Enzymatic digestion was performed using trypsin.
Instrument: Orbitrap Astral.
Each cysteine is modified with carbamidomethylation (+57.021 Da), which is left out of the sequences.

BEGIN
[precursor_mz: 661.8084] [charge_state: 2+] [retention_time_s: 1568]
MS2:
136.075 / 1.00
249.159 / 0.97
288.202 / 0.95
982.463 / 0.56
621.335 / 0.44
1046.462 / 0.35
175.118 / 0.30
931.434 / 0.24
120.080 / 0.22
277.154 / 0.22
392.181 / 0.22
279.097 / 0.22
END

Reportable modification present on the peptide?
Yes. The peptide carries the following: oxidation on M5.

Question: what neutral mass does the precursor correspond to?
1321.602 Da, where the mass equals 2 times (m/z − 1.00728).

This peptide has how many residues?
It has 10 residues.

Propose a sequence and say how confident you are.
LYDYM[Oxidation]FADIR (0.99)

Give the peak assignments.
120.08: F immonium; 136.08: Y immonium; 175.12: y1; 249.16: a2; 277.15: b2; 279.10: internal YD; 288.20: y2; 392.18: b3; 621.34: y5; 931.43: y7; 982.46: y8-CH4SO; 1046.46: y8